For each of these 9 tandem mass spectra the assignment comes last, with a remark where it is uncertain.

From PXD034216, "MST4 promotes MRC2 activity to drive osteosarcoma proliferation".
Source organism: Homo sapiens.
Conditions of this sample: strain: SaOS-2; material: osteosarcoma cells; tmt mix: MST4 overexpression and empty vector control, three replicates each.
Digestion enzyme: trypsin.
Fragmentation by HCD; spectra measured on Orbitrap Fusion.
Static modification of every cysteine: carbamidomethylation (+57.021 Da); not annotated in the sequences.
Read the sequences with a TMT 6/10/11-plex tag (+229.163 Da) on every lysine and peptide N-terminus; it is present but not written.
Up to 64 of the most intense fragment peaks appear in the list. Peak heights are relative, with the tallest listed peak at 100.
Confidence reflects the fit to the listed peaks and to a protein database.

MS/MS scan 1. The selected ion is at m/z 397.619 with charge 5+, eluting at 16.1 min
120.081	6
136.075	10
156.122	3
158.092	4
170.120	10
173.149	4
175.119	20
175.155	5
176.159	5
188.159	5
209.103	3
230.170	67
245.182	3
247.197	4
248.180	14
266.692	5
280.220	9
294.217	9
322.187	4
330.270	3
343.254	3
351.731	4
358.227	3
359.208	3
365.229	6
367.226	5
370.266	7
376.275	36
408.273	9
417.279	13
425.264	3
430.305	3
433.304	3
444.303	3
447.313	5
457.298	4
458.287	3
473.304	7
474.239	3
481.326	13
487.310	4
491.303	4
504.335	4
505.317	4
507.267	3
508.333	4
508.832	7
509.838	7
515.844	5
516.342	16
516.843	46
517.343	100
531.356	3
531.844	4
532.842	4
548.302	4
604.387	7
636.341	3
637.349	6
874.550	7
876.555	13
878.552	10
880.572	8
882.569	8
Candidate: HQWAHAEEKPHR - 90%
Marked peaks: 175.12 y1 | 548.30 y7++ | 367.23 b1 | 158.09 y1-NH3 | 230.17 whole tag

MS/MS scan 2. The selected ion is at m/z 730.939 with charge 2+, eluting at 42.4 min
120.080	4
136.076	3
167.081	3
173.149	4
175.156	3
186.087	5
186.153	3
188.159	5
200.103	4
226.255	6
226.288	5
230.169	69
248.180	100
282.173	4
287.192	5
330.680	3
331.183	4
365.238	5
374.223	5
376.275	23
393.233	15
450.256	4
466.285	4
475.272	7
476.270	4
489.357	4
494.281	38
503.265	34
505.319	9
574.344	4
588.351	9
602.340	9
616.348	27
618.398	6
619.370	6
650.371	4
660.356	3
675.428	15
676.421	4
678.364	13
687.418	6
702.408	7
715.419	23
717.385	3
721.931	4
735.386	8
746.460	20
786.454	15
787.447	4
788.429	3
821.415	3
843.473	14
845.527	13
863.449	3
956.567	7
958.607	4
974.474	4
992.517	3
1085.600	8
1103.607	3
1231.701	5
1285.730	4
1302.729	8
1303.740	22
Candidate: GSEIVAGLEK - 99%
Marked peaks: 376.28 y1 | 505.32 y2 | 618.40 y3 | 675.43 y4 | 746.46 y5 | 845.53 y6 | 958.61 y7 | 287.19 b1 | 374.22 b2 | 503.27 b3 | 616.35 b4 | 715.42 b5 | 786.45 b6 | 843.47 b7 | 956.57 b8 | 1085.60 b9 | 475.27 a3 | 588.35 a4 | 687.42 a5 | 721.93 precursor-H2O++ | 230.17 whole tag

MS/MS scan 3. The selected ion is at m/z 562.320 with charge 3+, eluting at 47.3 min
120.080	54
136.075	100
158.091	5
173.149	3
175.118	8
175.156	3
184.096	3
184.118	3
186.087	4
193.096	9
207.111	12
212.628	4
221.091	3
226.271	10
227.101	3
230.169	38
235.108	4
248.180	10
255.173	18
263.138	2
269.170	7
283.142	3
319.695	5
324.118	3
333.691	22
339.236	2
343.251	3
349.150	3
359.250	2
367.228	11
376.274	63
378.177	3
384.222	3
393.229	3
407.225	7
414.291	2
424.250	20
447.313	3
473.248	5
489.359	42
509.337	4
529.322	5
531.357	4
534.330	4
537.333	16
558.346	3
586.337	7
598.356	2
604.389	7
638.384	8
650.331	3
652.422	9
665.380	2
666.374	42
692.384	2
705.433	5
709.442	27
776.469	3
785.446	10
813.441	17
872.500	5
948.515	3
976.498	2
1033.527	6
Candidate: HGLEFYGYIK - 99%
Marked peaks: 376.27 y1 | 489.36 y2 | 652.42 y3 | 709.44 y4 | 872.50 y5 | 367.23 b1 | 184.12 b1++ | 424.25 b2 | 212.63 b2++ | 537.33 b3 | 269.17 b3++ | 666.37 b4 | 333.69 b4++ | 813.44 b5 | 407.23 b5++ | 976.50 b6 | 1033.53 b7 | 359.25 y1-NH3 | 339.24 a1 | 509.34 a3 | 638.38 a4 | 785.45 a5 | 948.52 a6 | 193.10 internal YG-CO | 221.09 internal YG | 120.08 imm. F | 136.08 imm. Y | 230.17 whole tag

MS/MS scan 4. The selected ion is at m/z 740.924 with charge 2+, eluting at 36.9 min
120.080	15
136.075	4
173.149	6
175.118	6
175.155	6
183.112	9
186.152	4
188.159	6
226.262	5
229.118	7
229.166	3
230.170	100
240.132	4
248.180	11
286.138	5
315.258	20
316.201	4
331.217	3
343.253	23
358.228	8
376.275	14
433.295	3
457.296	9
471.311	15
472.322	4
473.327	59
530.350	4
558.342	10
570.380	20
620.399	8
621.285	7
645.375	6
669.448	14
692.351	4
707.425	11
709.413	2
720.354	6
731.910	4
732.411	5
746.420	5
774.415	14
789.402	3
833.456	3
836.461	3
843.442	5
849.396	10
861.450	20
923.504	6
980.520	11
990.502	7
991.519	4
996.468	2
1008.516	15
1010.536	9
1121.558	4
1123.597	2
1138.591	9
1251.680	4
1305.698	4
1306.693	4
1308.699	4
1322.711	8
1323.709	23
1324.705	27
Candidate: IQSSESFPK - 99%
Marked peaks: 376.28 y1 | 473.33 y2 | 620.40 y3 | 707.43 y4 | 836.46 y5 | 923.50 y6 | 1010.54 y7 | 1138.59 y8 | 343.25 b1 | 471.31 b2 | 558.34 b3 | 645.38 b4 | 774.42 b5 | 861.45 b6 | 1008.52 b7 | 1121.56 y8-NH3 | 843.44 b6-H2O | 990.50 b7-H2O | 315.26 a1 | 530.35 a3 | 746.42 a5 | 833.46 a6 | 980.52 a7 | 731.91 precursor-H2O++ | 732.41 precursor-NH3++ | 120.08 imm. F | 230.17 whole tag

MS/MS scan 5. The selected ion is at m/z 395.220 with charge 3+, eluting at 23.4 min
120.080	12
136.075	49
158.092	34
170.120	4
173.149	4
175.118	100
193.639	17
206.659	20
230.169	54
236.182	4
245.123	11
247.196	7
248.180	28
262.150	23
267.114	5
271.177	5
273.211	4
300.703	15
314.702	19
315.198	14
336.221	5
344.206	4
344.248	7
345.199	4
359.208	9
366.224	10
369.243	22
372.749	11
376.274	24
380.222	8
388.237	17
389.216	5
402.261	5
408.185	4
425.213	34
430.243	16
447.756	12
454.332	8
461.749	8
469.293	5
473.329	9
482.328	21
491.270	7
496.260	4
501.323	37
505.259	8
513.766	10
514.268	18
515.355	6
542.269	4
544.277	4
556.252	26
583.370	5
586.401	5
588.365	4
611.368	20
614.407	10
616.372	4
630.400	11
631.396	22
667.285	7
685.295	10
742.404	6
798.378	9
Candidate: RLEMYSR - 99%
Marked peaks: 175.12 y1 | 262.15 y2 | 425.21 y3 | 556.25 y4 | 685.30 y5 | 798.38 y6 | 193.64 b1++ | 314.70 b3++ | 380.22 b4++ | 461.75 b5++ | 158.09 y1-NH3 | 245.12 y2-NH3 | 408.19 y3-NH3 | 667.29 y5-H2O | 482.33 b2-NH3 | 611.37 b3-NH3 | 742.40 b4-NH3 | 496.26 b6-H2O++ | 389.22 precursor-H2O+++ | 136.08 imm. Y | 230.17 whole tag

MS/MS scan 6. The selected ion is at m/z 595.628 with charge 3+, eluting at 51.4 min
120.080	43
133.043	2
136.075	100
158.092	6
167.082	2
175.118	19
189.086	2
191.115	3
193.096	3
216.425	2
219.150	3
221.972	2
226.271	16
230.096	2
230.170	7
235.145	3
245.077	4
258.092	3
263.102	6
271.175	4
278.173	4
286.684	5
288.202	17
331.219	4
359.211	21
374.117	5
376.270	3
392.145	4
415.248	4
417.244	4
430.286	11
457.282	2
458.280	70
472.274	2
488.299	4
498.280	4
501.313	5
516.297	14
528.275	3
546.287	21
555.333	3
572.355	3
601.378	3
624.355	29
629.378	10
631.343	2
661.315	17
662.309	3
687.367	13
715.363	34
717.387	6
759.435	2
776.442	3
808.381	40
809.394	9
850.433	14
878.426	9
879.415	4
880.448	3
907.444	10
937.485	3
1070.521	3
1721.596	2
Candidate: EVPCYVFDEELR - 99%
Marked peaks: 175.12 y1 | 288.20 y2 | 417.24 y3 | 546.29 y4 | 661.32 y5 | 808.38 y6 | 907.44 y7 | 1070.52 y8 | 359.21 b1 | 458.28 b2 | 555.33 b3 | 715.36 b4 | 878.43 b5 | 158.09 y1-NH3 | 271.18 y2-NH3 | 528.28 y4-H2O | 331.22 a1 | 430.29 a2 | 687.37 a4 | 850.43 a5 | 230.10 internal PC-CO | 245.08 internal DE | 258.09 internal PC | 263.10 internal FD | 374.12 internal DEE | 392.15 internal FDE | 120.08 imm. F | 133.04 imm. C(cam) | 136.08 imm. Y | 230.17 whole tag

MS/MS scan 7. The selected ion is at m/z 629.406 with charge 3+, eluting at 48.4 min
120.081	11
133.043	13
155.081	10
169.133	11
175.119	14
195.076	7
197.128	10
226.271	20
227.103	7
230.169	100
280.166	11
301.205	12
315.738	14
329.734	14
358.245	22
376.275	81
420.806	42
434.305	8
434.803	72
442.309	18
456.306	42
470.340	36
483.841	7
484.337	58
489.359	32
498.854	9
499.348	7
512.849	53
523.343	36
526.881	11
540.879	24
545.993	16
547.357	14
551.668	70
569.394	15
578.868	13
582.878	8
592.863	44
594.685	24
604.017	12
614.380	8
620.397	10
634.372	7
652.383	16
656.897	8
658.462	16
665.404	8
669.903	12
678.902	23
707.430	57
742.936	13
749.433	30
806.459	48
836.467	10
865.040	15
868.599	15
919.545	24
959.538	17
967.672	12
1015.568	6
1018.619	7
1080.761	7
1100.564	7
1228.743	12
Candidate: AKPLVLGPEFK - 99%
Marked peaks: 376.28 y1 | 523.34 y2 | 652.38 y3 | 749.43 y4 | 806.46 y5 | 919.55 y6 | 1018.62 y7 | 1228.74 y9 | 301.21 b1 | 658.46 b2 | 329.73 b2++ | 868.60 b4 | 434.80 b4++ | 967.67 b5 | 484.34 b5++ | 1080.76 b6 | 540.88 b6++ | 569.39 b7++ | 634.37 y3-H2O | 120.08 imm. F | 230.17 whole tag

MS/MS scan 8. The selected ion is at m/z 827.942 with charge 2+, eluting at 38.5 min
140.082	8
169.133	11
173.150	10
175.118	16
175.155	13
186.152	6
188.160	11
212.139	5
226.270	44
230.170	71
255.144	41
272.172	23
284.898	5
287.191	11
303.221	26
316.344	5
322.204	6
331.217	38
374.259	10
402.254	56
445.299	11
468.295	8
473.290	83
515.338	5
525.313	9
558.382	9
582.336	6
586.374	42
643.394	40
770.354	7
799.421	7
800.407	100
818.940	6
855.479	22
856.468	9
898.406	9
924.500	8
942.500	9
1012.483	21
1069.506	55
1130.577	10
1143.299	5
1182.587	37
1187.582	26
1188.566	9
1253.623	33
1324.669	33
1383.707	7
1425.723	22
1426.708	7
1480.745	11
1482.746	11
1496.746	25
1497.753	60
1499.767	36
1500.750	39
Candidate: TAALGPDSMGGPVPR - 99%
Marked peaks: 175.12 y1 | 272.17 y2 | 468.30 y4 | 525.31 y5 | 582.34 y6 | 800.41 y8 | 1012.48 y10 | 1069.51 y11 | 1182.59 y12 | 1253.62 y13 | 1324.67 y14 | 331.22 b1 | 402.25 b2 | 473.29 b3 | 586.37 b4 | 643.39 b5 | 855.48 b7 | 942.50 b8 | 1130.58 b10 | 1187.58 b11 | 1383.71 b13 | 1480.75 b14 | 255.14 y2-NH3 | 898.41 y9-NH3 | 924.50 b8-H2O | 303.22 a1 | 374.26 a2 | 445.30 a3 | 558.38 a4 | 818.94 precursor-H2O++ | 230.17 whole tag

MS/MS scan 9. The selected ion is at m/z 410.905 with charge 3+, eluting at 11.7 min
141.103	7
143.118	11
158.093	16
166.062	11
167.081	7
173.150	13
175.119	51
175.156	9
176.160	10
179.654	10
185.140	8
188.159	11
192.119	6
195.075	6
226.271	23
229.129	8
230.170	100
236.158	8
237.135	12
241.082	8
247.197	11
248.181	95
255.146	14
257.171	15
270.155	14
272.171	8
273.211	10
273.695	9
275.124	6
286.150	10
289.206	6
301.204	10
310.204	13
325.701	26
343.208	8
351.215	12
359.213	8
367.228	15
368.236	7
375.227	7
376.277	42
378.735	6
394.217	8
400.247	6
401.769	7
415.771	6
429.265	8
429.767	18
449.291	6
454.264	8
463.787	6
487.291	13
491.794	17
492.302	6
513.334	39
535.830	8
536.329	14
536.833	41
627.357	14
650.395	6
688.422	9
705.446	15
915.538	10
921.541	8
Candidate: ENGITQALR - 60%; or EQRRQQR isolated at M+1 - 5%
The evidence is split between these peptides.
Marked peaks (best match): 175.12 y1 | 487.29 y4 | 351.22 y6++ | 359.21 b1 | 158.09 y1-NH3 | 230.17 whole tag